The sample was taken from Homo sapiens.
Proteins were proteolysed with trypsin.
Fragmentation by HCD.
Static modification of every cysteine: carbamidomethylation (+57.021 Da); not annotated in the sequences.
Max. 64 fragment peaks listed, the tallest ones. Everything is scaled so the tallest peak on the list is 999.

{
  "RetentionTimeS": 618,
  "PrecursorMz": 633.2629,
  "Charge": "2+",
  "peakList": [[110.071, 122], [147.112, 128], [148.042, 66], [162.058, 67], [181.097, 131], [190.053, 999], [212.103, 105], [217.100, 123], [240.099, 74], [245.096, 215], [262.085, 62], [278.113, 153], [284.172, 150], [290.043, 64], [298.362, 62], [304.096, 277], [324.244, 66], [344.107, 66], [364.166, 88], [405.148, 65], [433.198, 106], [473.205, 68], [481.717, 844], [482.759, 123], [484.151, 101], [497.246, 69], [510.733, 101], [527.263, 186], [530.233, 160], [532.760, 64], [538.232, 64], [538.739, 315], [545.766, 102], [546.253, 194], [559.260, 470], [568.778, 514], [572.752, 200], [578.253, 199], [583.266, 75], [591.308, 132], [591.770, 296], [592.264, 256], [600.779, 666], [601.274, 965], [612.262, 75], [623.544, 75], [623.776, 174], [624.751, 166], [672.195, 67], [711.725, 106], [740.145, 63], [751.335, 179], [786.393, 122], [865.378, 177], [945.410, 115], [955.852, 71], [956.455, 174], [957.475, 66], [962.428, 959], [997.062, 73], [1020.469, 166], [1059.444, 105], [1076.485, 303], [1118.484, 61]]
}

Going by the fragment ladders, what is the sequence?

The neutral mass calculated from the precursor m/z 633.2629 and charge 2+ is 1264.511 Da.

Here is the y series, read from the C-terminus and starting from water plus a proton (19.018):
y1 147.112: +128.094 = K
y3 364.166: +217.054 = possibly C(+57.02) + G
y5 591.308: +227.142 = possibly A + R, or L/I + N, or Q + V
y6 751.335: +160.027 = C(+57.02)
y7 865.378: +114.043 = N
y8 962.428: +97.050 = P
y9 1076.485: +114.057 = N
Last y ion to MH+: 189.03 = M(+15.99) with the terminal +42.01

From a start of one proton (1.007), the b ions read from the N-terminal end:
b1 190.053: +189.046 = M(+15.99) with the terminal +42.01
b2 304.096: +114.043 = N

Putting the steps together: [+42.0106]-M[+15.9949]NPNC{227.142}{217.054}K. This is not a full sequence.

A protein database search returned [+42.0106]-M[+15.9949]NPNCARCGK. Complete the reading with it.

The gap of 227.142 is AR, calculated 227.138.
The gap of 217.054 is C[+57.0215]G, calculated 217.052.
Calculated mass 1264.511 Da; observed 1264.511 Da.

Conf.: 0.99
Peak identities:
b1: 190.053
y8: 962.428
y8²⁺: 481.717
y9²⁺: 538.739
y9: 1076.485
b2: 304.096
y6: 751.335
y7: 865.378
parent-NH3²⁺: 624.751
y9-NH3²⁺: 530.233
y5: 591.308
y1: 147.112
y8-NH3: 945.410
y7²⁺: 433.198
int(NP): 212.103
y9-NH3: 1059.444
y3: 364.166
b2-CH4SO: 240.099
y8-NH3²⁺: 473.205
a1: 162.058